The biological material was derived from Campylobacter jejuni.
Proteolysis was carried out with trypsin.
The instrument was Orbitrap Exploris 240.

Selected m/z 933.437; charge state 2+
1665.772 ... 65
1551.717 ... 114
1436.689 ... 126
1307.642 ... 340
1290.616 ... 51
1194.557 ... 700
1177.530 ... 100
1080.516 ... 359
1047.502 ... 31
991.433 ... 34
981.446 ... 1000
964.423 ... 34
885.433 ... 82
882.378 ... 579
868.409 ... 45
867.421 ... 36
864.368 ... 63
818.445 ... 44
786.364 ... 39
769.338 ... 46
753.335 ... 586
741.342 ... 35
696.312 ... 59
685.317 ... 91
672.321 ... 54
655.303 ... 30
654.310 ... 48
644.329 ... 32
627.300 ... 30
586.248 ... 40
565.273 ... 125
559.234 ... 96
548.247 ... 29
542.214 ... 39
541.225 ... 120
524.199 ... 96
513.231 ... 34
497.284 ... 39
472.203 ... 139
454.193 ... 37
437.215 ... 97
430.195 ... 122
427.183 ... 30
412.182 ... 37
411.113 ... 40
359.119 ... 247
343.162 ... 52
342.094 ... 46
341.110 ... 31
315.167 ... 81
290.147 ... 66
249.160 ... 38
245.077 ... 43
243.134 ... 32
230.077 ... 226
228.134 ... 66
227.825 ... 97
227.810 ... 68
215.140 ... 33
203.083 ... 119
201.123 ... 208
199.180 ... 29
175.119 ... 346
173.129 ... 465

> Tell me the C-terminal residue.
Arginine (R).

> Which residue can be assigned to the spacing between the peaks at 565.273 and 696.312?
Gap of 131.039 observed, consistent with residue mass 131.040 for methionine (M).

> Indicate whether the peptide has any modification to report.
None to report.

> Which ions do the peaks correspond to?
175.119 -> y1 +R, 290.147 -> y2 +D, 437.215 -> y3 +F, 565.273 -> y4 +Q, 696.312 -> y5 +M, 753.335 -> y6 +G, 882.378 -> y7 +E, 981.446 -> y8 +V, 1080.516 -> y9 +V, 1194.557 -> y10 +N, 1307.642 -> y11 +L, 1436.689 -> y12 +E, 1551.717 -> y13 +D, 201.123 -> b2 +SI, 315.167 -> b3 +N, 430.195 -> b4 +D, 559.234 -> b5 +E, 672.321 -> b6 +L, 786.364 -> b7 +N, 885.433 -> b8 +V, 548.247 -> y4-17, 864.368 -> y7-18, 964.423 -> y8-17, 1177.530 -> y10-17, 1290.616 -> y11-17, 412.182 -> b4-18, 541.225 -> b5-18, 542.214 -> b5-17, 654.310 -> b6-18, 769.338 -> b7-17, 867.421 -> b8-18, 868.409 -> b8-17, 173.129 -> a2, 644.329 -> a6, 215.140 -> internal EL-28, 228.134 -> internal IN, 230.077 -> internal ND, 243.134 -> internal EL, 245.077 -> internal DE, 341.110 -> internal NDE-18, 343.162 -> internal IND, 359.119 -> internal NDE, 472.203 -> internal INDE

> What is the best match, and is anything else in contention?
SINDELNVVEGMQFDR (prob. 99%)

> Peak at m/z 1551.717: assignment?
m/z 1551.717 is identified as y13, representing the last 13 residues (DELNVVEGMQFDR), charge 1+.

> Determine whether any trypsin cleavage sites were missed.
Zero missed sites.

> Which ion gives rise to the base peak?
The ion y8 gives the peak at m/z 981.446; it corresponds to the last 8 residues (VEGMQFDR), charge 1+.

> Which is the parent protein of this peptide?
Chaperonin GroEL (groEL, O69289), residues 181 to 196.